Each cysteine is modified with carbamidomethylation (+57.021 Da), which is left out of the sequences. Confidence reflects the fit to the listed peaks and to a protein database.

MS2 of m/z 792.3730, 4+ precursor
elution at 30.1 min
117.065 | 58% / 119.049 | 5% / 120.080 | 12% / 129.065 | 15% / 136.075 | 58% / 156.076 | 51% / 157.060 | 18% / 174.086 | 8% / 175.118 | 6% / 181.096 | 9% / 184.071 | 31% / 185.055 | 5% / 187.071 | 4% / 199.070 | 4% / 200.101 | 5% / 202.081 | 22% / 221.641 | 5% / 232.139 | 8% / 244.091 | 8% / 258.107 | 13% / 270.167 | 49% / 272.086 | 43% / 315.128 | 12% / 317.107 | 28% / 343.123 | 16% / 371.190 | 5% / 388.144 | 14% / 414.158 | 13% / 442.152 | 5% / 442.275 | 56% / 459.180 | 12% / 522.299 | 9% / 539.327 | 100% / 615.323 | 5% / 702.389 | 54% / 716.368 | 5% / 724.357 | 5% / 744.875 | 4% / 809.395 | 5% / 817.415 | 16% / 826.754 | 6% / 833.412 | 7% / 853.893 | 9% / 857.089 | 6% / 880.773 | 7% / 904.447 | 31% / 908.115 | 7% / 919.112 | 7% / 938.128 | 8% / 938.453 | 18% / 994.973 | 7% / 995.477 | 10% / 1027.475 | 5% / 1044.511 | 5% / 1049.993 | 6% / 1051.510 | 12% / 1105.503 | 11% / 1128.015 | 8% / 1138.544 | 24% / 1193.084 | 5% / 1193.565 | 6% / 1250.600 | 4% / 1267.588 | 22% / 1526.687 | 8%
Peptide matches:
  (carb)-KSGDAAIVDMVPGKPMCVESFSDYPPLGR, 0.90
PTMs: carbamylation on the N-terminus | Monoisotopic mass: 3165.4933 Da | Precursor error: -9.6 ppm | Matched intensity: 51% | Bonds covered: 11 of 28 | Residues whose order the peaks leave open: K1-M16, C17-V18, P26-L27
Peak assignments: 175.118 y1 +R; 232.139 y2 +G; 442.275 y4 +PL; 221.641 y4^2; 539.327 y5 +P; 270.167 y5^2; 702.389 y6 +Y; 817.415 y7 +D; 904.447 y8 +S; 1051.510 y9 +F; 1138.544 y10 +S; 1267.588 y11 +E; 1526.687 y13 +CV; 522.299 y5-NH3; 414.158 b4-NH3; 187.071 int(DA); 244.091 int(GDA); 258.107 int(DAA); 315.128 int(GDAA); 371.190 int(DAAI); 120.080 imm(F); 136.075 imm(Y)

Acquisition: Species: Homo sapiens. Sample conditions: material: primary proximal tubular epithelial cells; method: SILAC spike-in (heavy reference), Q Exactive. Dissociation method: HCD.